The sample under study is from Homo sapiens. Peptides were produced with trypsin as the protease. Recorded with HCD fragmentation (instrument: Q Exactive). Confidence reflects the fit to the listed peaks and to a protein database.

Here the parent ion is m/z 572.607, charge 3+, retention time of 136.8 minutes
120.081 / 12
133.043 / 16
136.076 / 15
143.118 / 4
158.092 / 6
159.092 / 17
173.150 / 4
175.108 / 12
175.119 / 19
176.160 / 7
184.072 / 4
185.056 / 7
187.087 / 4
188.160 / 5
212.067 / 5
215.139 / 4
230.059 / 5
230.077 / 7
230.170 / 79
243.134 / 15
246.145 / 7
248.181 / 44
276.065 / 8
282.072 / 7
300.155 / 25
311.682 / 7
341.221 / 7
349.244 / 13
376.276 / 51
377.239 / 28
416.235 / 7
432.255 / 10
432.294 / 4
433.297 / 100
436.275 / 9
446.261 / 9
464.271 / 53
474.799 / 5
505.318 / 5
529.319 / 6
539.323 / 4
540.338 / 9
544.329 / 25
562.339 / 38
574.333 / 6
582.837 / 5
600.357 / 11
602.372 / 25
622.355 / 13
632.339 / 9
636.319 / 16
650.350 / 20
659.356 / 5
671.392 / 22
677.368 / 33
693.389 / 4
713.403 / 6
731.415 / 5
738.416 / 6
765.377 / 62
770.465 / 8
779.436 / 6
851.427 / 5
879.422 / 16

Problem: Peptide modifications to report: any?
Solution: Yes. Modification entry: a TMT 6/10/11-plex tag on the N-terminus, carbamidomethylation on C6 and a TMT 6/10/11-plex tag on K10.

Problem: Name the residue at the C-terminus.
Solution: Lysine (K).

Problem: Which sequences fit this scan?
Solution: (tmt)-FSWDNC(cam)DEGK(tmt)
Chance of being right: 99%
Close rivals: -

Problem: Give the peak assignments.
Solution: 120.08 is imm. F; 133.04 is imm. C(cam); 159.09 is imm. W; 230.08 is int(DN); 230.17 is cleaved tag; 276.07 is int(C(cam)D); 349.24 is a1; 376.28 is y1; 377.24 is b1; 433.30 is y2; 436.28 is a2; 446.26 is b2-H2O; 464.27 is b2; 544.33 is y3-H2O; 562.34 is y3; 622.36 is a3; 632.34 is b3-H2O; 650.35 is b3; 659.36 is y4-H2O; 677.37 is y4; 765.38 is b4; 851.43 is a5; 879.42 is b5

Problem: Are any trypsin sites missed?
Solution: None.